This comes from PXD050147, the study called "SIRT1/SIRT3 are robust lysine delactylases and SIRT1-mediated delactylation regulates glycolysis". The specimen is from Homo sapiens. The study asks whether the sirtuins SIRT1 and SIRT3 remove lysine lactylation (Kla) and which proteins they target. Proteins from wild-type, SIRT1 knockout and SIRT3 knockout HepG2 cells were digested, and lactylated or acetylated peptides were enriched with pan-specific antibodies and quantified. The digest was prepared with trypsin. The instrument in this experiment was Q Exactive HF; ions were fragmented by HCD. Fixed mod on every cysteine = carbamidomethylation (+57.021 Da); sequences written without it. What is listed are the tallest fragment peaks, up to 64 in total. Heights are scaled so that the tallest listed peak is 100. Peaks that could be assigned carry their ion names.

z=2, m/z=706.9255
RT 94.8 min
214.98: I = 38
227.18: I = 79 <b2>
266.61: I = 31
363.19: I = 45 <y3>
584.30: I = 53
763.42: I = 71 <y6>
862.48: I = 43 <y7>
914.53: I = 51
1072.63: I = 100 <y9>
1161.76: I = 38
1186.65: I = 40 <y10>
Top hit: LLNPLVSK[Lactyl]ISEK - 0.40
Observed mass: 1411.836 Da